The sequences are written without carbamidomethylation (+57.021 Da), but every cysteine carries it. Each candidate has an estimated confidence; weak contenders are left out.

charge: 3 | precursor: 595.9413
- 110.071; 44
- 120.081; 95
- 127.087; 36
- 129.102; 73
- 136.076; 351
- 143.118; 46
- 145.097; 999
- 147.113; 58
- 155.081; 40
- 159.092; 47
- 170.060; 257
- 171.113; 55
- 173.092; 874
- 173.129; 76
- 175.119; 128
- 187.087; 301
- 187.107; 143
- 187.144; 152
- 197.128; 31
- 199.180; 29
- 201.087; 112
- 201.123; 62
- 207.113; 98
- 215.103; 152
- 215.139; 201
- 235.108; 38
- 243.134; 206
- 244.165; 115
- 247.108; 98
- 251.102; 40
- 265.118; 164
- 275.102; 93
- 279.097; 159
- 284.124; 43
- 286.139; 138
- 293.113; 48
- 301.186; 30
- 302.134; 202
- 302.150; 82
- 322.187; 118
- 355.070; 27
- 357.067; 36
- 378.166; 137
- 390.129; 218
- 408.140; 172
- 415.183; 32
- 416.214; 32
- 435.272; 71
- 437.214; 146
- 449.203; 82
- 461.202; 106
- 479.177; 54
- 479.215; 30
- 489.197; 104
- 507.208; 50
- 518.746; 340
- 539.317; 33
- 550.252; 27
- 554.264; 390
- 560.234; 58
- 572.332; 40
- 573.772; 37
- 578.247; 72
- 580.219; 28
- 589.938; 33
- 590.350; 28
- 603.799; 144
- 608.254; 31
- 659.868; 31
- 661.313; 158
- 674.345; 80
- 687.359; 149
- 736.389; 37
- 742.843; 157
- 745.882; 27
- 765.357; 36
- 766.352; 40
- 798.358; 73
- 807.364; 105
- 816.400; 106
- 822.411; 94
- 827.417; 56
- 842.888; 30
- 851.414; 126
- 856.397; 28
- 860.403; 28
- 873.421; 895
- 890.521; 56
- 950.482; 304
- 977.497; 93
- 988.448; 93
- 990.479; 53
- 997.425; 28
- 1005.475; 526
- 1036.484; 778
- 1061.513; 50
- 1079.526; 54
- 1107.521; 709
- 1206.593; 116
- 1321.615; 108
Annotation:
175.119  y(1) +R
322.187  y(2) +F
435.272  y(3) +L
572.332  y(4) +H
687.359  y(5) +S(fo)
816.400  y(6) +E
873.421  y(7) +G
437.214  y(7)(2+)
1036.484  y(8) +Y
518.746  y(8)(2+)
1107.521  y(9) +A
554.264  y(9)(2+)
1206.593  y(10) +V
603.799  y(10)(2+)
1321.615  y(11) +D
661.313  y(11)(2+)
742.843  y(12)(2+) +Y
807.364  y(13)(2+) +E
842.888  y(14)(2+) +A
173.092  b(2) +TA
302.134  b(3) +E
580.219  b(5) +YD
856.397  y(7)-NH3
798.358  y(13)-H2O(2+)
155.081  b(2)-H2O
284.124  b(3)-H2O
145.097  a(2)
589.938  prec-H2O(3+)
143.118  internal VA-CO
171.113  internal VA
187.107  internal DV-CO
201.087  internal AE
207.113  internal AY-CO
215.103  internal DV
235.108  internal AY
251.102  internal YD-CO
265.118  internal EY-CO
275.102  internal EY-H2O
279.097  internal YD
286.139  internal DVA
293.113  internal EY
378.166  internal YDV
390.129  internal EYD-H2O
408.140  internal EYD
449.203  internal YDVA
479.177  internal AEYD
507.208  internal EYDV
110.071  imm H
120.081  imm F
136.076  imm Y
Sequence: TAEYDVAYGES(fo)HLFR (prob. 90%)
Modifications: formylation on S11
Monoisotopic mass: 1784.8006 Da
Precursor mass error: +0.8 ppm
Matched intensity: 69%
Bonds covered: 14 of 14
Protein's organism: Homo sapiens
Neutral mass: 1784.802 Da
Order not fixed by the main ion series: none

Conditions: Species of origin: Homo sapiens. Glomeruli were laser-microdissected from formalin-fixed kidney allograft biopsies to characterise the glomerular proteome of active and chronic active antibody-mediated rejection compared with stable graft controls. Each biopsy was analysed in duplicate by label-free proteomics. Sample details: material: laser-microdissected glomeruli from FFPE kidney allograft biopsy. Protease used: trypsin. Measured on Orbitrap Fusion Lumos.